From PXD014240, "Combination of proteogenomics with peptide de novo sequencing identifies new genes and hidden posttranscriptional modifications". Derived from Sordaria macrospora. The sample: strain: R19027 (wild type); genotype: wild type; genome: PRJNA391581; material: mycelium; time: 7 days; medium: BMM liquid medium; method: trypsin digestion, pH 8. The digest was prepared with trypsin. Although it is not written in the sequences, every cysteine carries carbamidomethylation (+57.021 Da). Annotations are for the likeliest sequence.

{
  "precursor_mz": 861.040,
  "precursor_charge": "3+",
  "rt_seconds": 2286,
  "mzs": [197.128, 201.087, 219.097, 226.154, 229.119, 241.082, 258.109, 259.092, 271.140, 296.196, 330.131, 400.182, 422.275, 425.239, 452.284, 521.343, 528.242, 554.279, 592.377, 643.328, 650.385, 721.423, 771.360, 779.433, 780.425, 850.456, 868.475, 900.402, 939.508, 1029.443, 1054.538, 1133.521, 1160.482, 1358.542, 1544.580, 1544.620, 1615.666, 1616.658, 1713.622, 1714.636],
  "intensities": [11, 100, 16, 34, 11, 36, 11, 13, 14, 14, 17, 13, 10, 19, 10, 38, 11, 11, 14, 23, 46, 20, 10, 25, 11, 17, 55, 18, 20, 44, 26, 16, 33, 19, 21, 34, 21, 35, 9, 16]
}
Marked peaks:
| m/z | ion |
|---|---|
| 197.13 | internal PV |
| 201.09 | y2-H2O |
| 219.10 | y2 |
| 226.15 | internal PK |
| 229.12 | internal VE |
| 241.08 | internal EE-H2O |
| 258.11 | internal QE |
| 259.09 | internal EE |
| 271.14 | b3 |
| 296.20 | internal PVV |
| 330.13 | y3-H2O |
| 400.18 | b4 |
| 422.28 | internal PKPV |
| 425.24 | internal PVVE |
| 521.34 | internal PKPVV |
| 528.24 | b6 |
| 554.28 | internal PVVEE |
| 643.33 | y6 |
| 650.39 | internal PKPVVE |
| 771.36 | b8 |
| 850.46 | y8-H2O |
| 868.48 | y8 |
| 900.40 | b9 |
| 939.51 | y9 |
| 1029.44 | b10 |
| 1054.54 | y10 |
| 1160.48 | b11 |
| 1358.54 | b13-H3PO4 |
| 1544.62 | b15-H3PO4 |
| 1615.67 | b16-H3PO4 |
| 1616.66 | b16-H3PO4 13C |
| 1713.62 | b16 |
| 1714.64 | b16 13C |
Best candidate: AAQEGAKDEEMT(ph)DADAPKPVVEEA - probable
Modifications: phosphorylation on T12
Calculated mass: 2580.0939 Da
Backbone bonds with an ion: 12 of 23
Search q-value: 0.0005
Protein match: Heat shock protein Hsp88 (SMACR_01721, A0A8S8ZYJ1)
Taxon: Sordaria macrospora
Precursor neutral mass: 2580.098 Da
Order not fixed by the main ion series: A1-Q3, G5-A6, K7-D8, T12-A14, P17-K18, P19-E22, E23-A24